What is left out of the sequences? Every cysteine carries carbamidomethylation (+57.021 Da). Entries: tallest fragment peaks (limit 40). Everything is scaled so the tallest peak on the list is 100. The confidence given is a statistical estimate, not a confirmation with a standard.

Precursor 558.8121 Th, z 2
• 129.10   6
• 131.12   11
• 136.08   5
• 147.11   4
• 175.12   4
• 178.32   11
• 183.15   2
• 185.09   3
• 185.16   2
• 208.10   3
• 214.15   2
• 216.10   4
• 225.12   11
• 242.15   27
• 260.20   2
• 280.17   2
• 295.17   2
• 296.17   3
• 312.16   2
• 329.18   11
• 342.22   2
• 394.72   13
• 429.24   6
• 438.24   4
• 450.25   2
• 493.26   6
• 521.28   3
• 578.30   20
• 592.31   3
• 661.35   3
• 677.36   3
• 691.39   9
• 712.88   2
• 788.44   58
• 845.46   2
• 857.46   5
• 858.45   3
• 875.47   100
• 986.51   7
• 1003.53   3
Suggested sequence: IQSPLGAQFR, near certain
Modified residues: none | Chemical formula: C50H81N15O14 | Intensity explained: 81% | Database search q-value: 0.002 | Precursor neutral mass: 1115.610 Da | Termini: one end was not made by the enzyme
Interpreted peaks:
• 129.10   6 (?)
• 131.12   11 (?)
• 136.08   5 (?)
• 147.11   4 (?)
• 175.12   4 (y1)
• 178.32   11 (?)
• 183.15   2 (?)
• 185.09   3 (int SP)
• 185.16   2 (?)
• 208.10   3 (?)
• 214.15   2 (a2)
• 216.10   4 (int QS)
• 225.12   11 (b2-NH3)
• 242.15   27 (b2)
• 260.20   2 (?)
• 280.17   2 (?)
• 295.17   2 (?)
• 296.17   3 (?)
• 312.16   2 (b3-NH3)
• 329.18   11 (b3)
• 342.22   2 (?)
• 394.72   13 (y7^2+)
• 429.24   6 (y8-H2O^2+)
• 438.24   4 (y8^2+)
• 450.25   2 (y3)
• 493.26   6 (y9-H2O^2+)
• 521.28   3 (y4)
• 578.30   20 (y5)
• 592.31   3 (?)
• 661.35   3 (?)
• 677.36   3 (?)
• 691.39   9 (y6)
• 712.88   2 (?)
• 788.44   58 (y7)
• 845.46   2 (?)
• 857.46   5 (y8-H2O)
• 858.45   3 (y8-NH3)
• 875.47   100 (y8)
• 986.51   7 (y9-NH3)
• 1003.53   3 (y9)

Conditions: For digestion, trypsin was used. Acquired with HCD fragmentation.